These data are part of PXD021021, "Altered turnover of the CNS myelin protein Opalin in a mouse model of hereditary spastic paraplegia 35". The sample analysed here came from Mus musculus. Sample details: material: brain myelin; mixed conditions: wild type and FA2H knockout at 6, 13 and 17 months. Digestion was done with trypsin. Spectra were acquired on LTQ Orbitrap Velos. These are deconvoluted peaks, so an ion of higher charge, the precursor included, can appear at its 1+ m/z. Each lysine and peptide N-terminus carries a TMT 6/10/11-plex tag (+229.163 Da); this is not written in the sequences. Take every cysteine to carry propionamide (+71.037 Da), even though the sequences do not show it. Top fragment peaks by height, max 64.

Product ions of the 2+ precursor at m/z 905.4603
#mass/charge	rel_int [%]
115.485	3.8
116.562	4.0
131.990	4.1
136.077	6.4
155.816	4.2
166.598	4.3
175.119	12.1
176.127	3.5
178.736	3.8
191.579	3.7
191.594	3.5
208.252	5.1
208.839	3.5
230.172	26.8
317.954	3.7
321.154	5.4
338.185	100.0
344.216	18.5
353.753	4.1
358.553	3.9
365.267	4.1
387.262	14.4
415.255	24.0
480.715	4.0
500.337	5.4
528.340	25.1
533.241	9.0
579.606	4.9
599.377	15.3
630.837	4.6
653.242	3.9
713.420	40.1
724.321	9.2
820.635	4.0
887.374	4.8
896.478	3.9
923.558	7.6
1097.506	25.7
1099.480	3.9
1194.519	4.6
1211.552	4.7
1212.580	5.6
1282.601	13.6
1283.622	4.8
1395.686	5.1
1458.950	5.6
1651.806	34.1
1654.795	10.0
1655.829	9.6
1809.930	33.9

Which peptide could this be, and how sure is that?
NALANPLYCPDYR
P(correct): 99%

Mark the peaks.
y1 +R 175.12 | y2 +Y 338.19 | y5 +CPD 724.32 | y6 +Y 887.37 | y8 +PL 1097.51 | y9 +N 1211.55 | y10 +A 1282.60 | y11 +L 1395.69 | b1 +N 344.22 | b2 +A 415.26 | b3 +L 528.34 | b4 +A 599.38 | b5 +N 713.42 | b7 +PL 923.56 | y2-NH3 321.15 | y4-NH3 533.24 | a2 387.26 | prec 1809.93 | imm Y 136.08 | cleaved tag 230.17

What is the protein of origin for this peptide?
Cytochrome b-c1 complex subunit 2, mitochondrial (Uqcrc2, Q9DB77), residues 184 to 196.

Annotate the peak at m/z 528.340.
The ion at m/z 528.340 is b3, corresponding to the first 3 residues (NAL), charge 1+.

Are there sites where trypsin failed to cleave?
Zero missed sites.

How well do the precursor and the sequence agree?
Since the calculated m/z is 905.4614, the error works out to -1.2 ppm.